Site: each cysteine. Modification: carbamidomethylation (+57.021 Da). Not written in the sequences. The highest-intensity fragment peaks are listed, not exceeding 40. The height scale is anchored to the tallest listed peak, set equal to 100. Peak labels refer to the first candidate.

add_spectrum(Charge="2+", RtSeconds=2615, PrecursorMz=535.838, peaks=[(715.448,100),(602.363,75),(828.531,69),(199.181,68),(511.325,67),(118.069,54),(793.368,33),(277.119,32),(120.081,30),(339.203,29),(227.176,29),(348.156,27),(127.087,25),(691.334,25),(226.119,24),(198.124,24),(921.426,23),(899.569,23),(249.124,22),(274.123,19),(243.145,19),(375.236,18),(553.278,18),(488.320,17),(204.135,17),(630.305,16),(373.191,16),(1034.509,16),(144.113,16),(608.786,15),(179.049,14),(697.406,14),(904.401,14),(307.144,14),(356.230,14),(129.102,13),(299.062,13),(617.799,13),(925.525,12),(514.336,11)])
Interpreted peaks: 375.24 is y3, 488.32 is y4, 602.36 is y5, 715.45 is y6, 356.23 is b4, 339.20 is b4-NH3
Matches:
  KGVAINLVTR 0.90
Modified residues: none; Formula: C47H87N15O13; Monoisotopic mass: 1069.6608 Da; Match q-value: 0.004; Protein match: RNA helicase (At3g13920, B9DI27); Stretches of unproven order: K1-A4, V8-R10
Apparently also in the isolation window: LLFEALQYSHVCK, 3+, precursor 536.61. Ions: 227.18 is b2, 307.14 is y2, 630.31 is y5, 793.37 is y6, 921.43 is y7, 1034.51 is y8

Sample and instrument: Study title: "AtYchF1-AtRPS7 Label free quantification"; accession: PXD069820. The biological source of the sample is Arabidopsis thaliana. Proteolysis: trypsin. Recorded with HCD fragmentation (instrument: Orbitrap Fusion Lumos).